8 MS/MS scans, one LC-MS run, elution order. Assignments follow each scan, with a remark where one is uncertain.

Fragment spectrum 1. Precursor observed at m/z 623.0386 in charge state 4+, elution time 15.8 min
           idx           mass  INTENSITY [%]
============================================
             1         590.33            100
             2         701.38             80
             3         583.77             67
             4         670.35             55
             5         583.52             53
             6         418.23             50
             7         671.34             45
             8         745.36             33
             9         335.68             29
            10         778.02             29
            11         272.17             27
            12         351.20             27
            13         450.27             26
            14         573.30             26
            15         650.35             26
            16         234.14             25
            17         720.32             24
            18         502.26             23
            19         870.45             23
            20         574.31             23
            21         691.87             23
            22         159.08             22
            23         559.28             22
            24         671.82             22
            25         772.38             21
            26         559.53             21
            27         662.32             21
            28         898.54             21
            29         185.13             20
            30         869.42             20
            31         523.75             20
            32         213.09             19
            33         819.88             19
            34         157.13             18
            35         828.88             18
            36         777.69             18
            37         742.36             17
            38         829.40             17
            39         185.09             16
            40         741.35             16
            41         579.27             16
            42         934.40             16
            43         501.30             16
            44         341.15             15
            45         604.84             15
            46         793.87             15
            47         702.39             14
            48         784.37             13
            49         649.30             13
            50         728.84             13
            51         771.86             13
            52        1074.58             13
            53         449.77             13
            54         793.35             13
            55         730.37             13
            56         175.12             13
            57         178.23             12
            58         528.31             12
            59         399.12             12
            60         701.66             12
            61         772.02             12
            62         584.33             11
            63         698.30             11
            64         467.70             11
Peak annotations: y2+ at 234.14, y4+ at 418.23, y7+ at 701.38, y7++ at 351.20, y11+ at 1074.58, y13++ at 650.35, y22+++ at 777.69, y22++++ at 583.52, b2+ at 159.08, y14-H3PO4++ at 691.87, b18-H2O++ at 934.40, internal-PDQ at 341.15, y22++++ 13C at 583.77, y22+++ 13C at 778.02
Top candidate: ASPDQNASTHT[Phospho]PQSSAKPSVPSSK (0.75); alternatively ASPDQNAS[Phospho]THTPQSSAKPSVPSSK (0.05)
Localization is not certain.

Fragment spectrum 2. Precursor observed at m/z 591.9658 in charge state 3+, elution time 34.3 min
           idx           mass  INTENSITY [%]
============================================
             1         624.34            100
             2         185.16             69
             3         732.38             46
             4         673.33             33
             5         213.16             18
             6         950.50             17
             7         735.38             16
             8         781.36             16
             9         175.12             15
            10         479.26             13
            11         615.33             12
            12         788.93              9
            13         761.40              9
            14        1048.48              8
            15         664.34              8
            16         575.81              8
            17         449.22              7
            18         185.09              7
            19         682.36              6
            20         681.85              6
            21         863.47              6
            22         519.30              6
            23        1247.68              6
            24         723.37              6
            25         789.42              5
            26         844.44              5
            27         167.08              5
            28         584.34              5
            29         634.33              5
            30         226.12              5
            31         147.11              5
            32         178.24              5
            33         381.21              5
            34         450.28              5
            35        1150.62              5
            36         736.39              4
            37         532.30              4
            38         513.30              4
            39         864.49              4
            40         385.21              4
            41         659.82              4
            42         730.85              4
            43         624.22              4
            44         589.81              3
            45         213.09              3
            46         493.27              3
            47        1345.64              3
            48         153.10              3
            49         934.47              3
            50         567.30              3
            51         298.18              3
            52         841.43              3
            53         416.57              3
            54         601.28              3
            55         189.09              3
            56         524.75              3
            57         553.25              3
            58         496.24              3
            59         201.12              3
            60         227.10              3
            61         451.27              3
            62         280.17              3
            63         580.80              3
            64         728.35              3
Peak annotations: y1+ at 175.12, y3+ at 450.28, y8+ at 1048.48, y8++ at 524.75, y11+ at 1345.64, y11++ at 673.33, y12++ at 730.85, y13++ at 781.36, b2+ at 213.16, y4-H3PO4+ at 519.30, y5-H3PO4+ at 634.33, y6-H3PO4+ at 735.38, y7-H3PO4+ at 863.47, y8-H3PO4+ at 950.50, y9-H3PO4++ at 532.30, y10-H3PO4+ at 1150.62, y10-H3PO4++ at 575.81, y11-H3PO4+ at 1247.68, y11-H3PO4++ at 624.34, y12-H3PO4++ at 681.85, y13-H3PO4++ at 732.38, y14-H3PO4++ at 788.93, a2+ at 185.16, internal-PS-H2O at 167.08, internal-PS at 185.09, internal-SL at 201.12, internal-DP at 213.09, internal-PSL-H2O at 280.17, internal-PSL at 298.18, internal-PSLS at 385.21, internal-PSLSK at 513.30, y12-H3PO4++ 13C at 682.36
Top candidate: VITDPSLSKTDS[Phospho]FKR (0.98)
Mass error: +2.6 ppm

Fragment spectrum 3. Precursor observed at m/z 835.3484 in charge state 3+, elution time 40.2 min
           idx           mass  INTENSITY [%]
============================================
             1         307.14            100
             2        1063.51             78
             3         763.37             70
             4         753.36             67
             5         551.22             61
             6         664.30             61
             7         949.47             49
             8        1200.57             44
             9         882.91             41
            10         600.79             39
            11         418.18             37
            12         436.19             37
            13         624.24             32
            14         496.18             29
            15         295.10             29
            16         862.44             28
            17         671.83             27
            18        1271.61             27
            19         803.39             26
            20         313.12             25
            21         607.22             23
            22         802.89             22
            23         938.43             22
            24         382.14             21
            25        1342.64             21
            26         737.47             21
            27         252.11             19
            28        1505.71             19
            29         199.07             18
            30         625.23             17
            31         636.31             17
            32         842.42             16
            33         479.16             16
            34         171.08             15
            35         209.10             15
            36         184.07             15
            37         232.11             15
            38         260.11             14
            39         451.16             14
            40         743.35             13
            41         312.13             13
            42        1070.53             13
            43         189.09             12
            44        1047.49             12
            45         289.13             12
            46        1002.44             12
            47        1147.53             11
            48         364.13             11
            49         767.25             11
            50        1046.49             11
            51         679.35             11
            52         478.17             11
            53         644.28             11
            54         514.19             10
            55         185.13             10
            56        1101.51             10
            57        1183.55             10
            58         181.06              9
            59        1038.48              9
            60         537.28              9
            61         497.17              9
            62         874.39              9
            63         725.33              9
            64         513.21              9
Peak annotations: y2+ at 307.14, y3+ at 436.19, y4+ at 551.22, y5+ at 664.30, y6+ at 763.37, y7+ at 862.44, y8+ at 949.47, y9+ at 1063.51, y10+ at 1200.57, y10++ at 600.79, y11+ at 1271.61, y11++ at 636.31, y12+ at 1342.64, y12++ at 671.83, y13+ at 1505.71, y13++ at 753.36, y14++ at 802.89, y15++ at 882.91, y2-H2O+ at 289.13, y3-H2O+ at 418.18, y9-NH3+ at 1046.49, y10-NH3+ at 1183.55, y15-NH3++ at 874.39, y16-NH3++ at 938.43, y18-H2O++ at 1038.48, b2-H3PO4+ at 199.07, b3-H3PO4+ at 313.12, b5-H3PO4+ at 514.19, internal-AH at 209.10, internal-C[Carbamidomethyl]V-CO at 232.11, internal-HN at 252.11, internal-C[Carbamidomethyl]V at 260.11, y14++ 13C at 803.39, y9-NH3+ 13C at 1047.49
Top candidate: ES[Phospho]NSNQC[Carbamidomethyl]VYAAHNSVVIDEC[Carbamidomethyl]K (0.55); alternatively ESNS[Phospho]NQC[Carbamidomethyl]VYAAHNSVVIDEC[Carbamidomethyl]K (0.45)
Localization is not certain.

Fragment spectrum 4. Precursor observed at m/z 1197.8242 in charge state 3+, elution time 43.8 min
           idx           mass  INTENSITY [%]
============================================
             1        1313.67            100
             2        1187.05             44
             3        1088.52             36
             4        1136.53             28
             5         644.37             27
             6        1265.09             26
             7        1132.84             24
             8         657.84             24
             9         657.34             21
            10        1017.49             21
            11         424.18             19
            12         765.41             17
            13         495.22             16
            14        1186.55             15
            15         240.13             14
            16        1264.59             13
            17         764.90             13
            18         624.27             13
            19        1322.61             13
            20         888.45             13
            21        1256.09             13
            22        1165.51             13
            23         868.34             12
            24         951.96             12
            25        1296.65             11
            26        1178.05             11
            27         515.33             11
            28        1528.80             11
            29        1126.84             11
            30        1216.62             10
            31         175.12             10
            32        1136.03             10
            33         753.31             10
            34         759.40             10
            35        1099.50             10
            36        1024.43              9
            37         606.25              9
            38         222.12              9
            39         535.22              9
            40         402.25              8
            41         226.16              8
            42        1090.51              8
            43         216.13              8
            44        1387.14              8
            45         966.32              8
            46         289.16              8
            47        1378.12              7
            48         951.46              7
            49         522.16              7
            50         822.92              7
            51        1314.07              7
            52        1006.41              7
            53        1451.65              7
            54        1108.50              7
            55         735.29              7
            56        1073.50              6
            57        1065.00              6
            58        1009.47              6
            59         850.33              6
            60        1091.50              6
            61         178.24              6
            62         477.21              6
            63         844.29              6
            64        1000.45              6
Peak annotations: y1+ at 175.12, y2+ at 289.16, y3+ at 402.25, y4+ at 515.33, y5+ at 644.37, y6+ at 759.40, y7+ at 888.45, y8+ at 1017.49, y9+ at 1088.52, y10+ at 1216.62, y11+ at 1313.67, y11++ at 657.34, y13+ at 1528.80, y13++ at 764.90, y16++ at 951.46, b2+ at 240.13, b4+ at 522.16, b8+ at 966.32, y11-NH3+ at 1296.65, y20-H3PO4++ at 1136.03, y21-H3PO4++ at 1186.55, y23-H3PO4++ at 1264.59, b2-H2O+ at 222.12, b4-H3PO4+ at 424.18, b5-H3PO4+ at 495.22, b6-H3PO4+ at 624.27, b7-H3PO4+ at 753.31, b8-H3PO4+ at 868.34, b10-H3PO4+ at 1024.43, internal-SK at 216.13, internal-KP at 226.16, y11++ 13C at 657.84, y13++ 13C at 765.41, y16++ 13C at 951.96, y23-H3PO4++ 13C at 1265.09
Top candidate: [Gln->pyro-Glu]-QKS[Phospho]DAEEDGVTGS[Phospho]QDEEDSKPKAEEDEILNR (0.95); alternatively [Gln->pyro-Glu]-QKS[Phospho]DAEEDGVT[Phospho]GSQDEEDSKPKAEEDEILNR (0.05)
Localization is not certain.
Mass error: +1.4 ppm

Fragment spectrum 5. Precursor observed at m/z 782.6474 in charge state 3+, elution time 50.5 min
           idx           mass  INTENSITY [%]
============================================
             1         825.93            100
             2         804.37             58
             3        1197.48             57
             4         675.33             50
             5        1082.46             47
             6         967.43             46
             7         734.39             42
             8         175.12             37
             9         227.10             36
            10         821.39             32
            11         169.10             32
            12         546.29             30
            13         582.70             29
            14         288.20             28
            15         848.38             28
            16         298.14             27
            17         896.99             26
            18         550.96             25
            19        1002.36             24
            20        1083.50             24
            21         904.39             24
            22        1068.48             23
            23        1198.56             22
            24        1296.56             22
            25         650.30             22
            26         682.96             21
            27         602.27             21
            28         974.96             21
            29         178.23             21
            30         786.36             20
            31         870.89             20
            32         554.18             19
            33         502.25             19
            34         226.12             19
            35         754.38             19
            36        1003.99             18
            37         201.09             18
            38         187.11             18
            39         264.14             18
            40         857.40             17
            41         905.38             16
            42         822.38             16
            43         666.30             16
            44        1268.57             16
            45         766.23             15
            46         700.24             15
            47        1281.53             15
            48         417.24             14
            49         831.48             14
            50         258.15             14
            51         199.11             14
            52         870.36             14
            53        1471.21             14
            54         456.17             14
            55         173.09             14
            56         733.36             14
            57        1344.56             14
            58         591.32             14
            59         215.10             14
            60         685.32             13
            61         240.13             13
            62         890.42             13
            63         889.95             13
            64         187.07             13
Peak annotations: y1+ at 175.12, y2+ at 288.20, y3+ at 417.24, y4+ at 546.29, y5+ at 675.33, y6+ at 804.37, y7+ at 967.43, y8+ at 1082.46, y9+ at 1197.48, y10+ at 1344.56, b6+ at 700.24, b9+ at 1002.36, y6-H2O+ at 786.36, b6-H3PO4+ at 602.27, b9-H3PO4+ at 904.39
Top candidate: FRGS[Phospho]GDTSNFDDYEEEEIR (0.98)
Mass error: +3.5 ppm

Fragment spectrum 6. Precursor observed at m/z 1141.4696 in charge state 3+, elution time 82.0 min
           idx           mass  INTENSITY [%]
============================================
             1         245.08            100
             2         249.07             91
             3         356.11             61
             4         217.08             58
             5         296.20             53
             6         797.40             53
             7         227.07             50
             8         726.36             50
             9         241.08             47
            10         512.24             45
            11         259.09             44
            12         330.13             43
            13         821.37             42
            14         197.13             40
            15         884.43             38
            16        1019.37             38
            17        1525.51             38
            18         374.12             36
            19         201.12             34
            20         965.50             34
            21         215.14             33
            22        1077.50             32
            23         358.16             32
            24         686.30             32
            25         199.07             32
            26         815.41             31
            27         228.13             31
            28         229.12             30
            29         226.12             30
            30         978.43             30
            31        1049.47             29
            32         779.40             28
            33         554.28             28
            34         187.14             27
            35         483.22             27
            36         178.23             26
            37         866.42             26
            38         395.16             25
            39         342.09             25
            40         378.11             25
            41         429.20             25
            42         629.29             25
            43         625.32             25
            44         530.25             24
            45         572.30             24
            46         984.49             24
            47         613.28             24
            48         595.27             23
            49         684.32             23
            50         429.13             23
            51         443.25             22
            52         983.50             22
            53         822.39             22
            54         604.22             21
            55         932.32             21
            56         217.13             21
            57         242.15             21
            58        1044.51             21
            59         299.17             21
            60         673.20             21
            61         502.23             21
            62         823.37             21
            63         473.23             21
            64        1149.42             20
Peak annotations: y2+ at 249.07, y3+ at 378.11, b2+ at 215.14, b4+ at 443.25, b5+ at 572.30, b8+ at 815.41, y13-H3PO4+ at 1525.51, b2-H2O+ at 197.13, b3-H2O+ at 296.20, b5-H2O+ at 554.28, b6-H2O+ at 625.32, b7-H2O+ at 726.36, b8-H2O+ at 797.40, b9-H2O+ at 884.43, b10-H2O+ at 983.50, a2+ at 187.14, internal-GGL at 228.13, internal-GLQ at 299.17, internal-EEA at 330.13, internal-DEE-H2O at 356.11, internal-VEE at 358.16, internal-DEE at 374.12, internal-VEEA at 429.20
Top candidate: LTVEEATASVSEGGGLQGISMKDS[Phospho]DEEDEEDD (0.35); alternatively LTVEEATASVSEGGGLQGIS[Phospho]MKDSDEEDEEDD (0.25)
Localization is not certain.

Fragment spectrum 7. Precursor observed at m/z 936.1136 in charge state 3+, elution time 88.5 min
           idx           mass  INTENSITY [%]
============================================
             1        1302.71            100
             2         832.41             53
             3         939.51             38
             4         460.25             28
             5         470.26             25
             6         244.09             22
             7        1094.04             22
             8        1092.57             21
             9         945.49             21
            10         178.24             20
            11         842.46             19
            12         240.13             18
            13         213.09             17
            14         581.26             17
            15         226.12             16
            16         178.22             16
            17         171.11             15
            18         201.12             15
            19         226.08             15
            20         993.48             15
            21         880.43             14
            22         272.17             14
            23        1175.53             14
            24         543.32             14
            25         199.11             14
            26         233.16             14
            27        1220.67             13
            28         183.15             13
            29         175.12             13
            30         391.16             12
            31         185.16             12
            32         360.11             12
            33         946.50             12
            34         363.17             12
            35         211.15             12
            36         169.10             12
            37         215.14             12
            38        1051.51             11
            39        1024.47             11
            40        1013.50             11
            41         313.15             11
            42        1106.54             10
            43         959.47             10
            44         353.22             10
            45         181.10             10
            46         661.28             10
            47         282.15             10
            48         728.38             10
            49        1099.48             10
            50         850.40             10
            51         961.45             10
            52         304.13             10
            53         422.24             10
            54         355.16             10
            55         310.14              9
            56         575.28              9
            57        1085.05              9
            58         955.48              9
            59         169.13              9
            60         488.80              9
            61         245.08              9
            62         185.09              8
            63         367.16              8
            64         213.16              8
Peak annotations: y1+ at 175.12, y2+ at 272.17, y4+ at 460.25, y5+ at 575.28, y8+ at 832.41, y9+ at 945.49, y10+ at 1092.57, y12+ at 1302.71, y17++ at 959.47, y20-H3PO4++ at 1094.04, b3-H2O+ at 244.09, b4-H2O+ at 391.16, internal-DDE at 360.11
Top candidate: SSSFIS[Phospho]SIDDEQKPLFLGTVDSTPR (0.45); alternatively SSSFISS[Phospho]IDDEQKPLFLGTVDSTPR (0.35); alternatively S[Phospho]SSFISSIDDEQKPLFLGTVDSTPR (0.05)
Localization is not certain.

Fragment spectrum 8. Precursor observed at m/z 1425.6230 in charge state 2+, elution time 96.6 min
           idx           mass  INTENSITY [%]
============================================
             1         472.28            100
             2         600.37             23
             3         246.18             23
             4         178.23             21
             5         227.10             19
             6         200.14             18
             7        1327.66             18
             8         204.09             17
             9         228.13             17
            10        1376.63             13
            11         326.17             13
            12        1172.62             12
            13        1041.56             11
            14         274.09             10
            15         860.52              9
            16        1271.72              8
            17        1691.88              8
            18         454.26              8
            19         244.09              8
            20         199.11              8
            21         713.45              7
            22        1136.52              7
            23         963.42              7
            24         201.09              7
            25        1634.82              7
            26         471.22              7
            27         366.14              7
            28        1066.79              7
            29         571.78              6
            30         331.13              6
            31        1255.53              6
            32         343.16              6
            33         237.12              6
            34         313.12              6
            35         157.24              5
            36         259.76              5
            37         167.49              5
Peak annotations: y2+ at 246.18, y4+ at 472.28, y5+ at 600.37, y6+ at 713.45, y7+ at 860.52, b2+ at 228.13, b3+ at 343.16, b4+ at 471.22, y4-H2O+ at 454.26, y10-H3PO4+ at 1172.62, y11-H3PO4+ at 1271.72, a2+ at 200.14, prec-H3PO4++ at 1376.63, internal-PE-CO at 199.11, internal-PE at 227.10, internal-DQ at 244.09, internal-PEV at 326.17
Top candidate: NIDQSEFEGFS[Phospho]FVNS[Phospho]EFLKPEVK (0.55); alternatively NIDQS[Phospho]EFEGFSFVNS[Phospho]EFLKPEVK (0.40)
Localization is not certain.

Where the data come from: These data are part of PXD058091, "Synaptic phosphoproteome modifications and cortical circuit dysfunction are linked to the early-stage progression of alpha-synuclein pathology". The sample was taken from Mus musculus. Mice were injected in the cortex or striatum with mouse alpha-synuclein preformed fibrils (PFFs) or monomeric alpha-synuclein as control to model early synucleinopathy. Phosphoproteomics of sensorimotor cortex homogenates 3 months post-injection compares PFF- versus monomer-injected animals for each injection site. The sample: strain: C57; material: sensorimotor cortex homogenate; treatment: alpha-synuclein preformed fibrils; time: 3 months post-injection; extract: phosphopeptide enrichment (PolyMAC). Proteins were proteolysed with trypsin. The mass spectrometer used was Orbitrap Fusion Lumos, with HCD as the fragmentation method.